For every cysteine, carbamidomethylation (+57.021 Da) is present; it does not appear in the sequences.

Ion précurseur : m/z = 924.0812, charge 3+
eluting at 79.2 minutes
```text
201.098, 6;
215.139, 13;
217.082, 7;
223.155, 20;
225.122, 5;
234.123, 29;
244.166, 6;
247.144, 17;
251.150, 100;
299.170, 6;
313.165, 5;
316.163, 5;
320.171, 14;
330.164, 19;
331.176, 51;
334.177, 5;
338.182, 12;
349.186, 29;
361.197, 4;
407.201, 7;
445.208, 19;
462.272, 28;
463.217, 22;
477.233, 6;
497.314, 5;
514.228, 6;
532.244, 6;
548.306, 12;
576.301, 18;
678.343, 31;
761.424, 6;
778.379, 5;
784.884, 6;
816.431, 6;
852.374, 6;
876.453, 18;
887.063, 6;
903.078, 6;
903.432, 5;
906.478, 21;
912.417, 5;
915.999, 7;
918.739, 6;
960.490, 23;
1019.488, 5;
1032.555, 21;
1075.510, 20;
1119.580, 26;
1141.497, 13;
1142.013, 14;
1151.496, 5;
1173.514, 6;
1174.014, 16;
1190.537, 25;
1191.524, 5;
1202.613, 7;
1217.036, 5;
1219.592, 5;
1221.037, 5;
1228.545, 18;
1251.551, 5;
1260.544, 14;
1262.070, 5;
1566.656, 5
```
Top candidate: LHSSPQM[Oxidation]AAQHNM[Dioxidation]VDDGSGGVEIWR (long shot)
Fragment annotation:
223.155: a2
251.150: b2
320.171: b3-H2O
338.182: b3
361.197: y2
407.201: b4-H2O
816.431: y7
852.374: y15++
960.490: y9
1075.510: y10
1173.514: y21++
1174.014: y21++ M+1
1190.537: y11
1217.036: y22++
1228.545: y23-CH4SO++
1251.551: y23-H2O++
1260.544: y23++
1566.656: y14

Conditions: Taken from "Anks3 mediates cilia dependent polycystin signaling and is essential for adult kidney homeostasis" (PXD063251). The sample originates from Mus musculus. Recorded for this sample: strain: Pkd1 flox/flox; Pax8rtTA; TetOCre; material: primary kidney cell culture; extract: anti-Anks3 immunoprecipitate, 75 kDa gel band. Digestion was done with trypsin. Note that the instrument was Q Exactive Plus.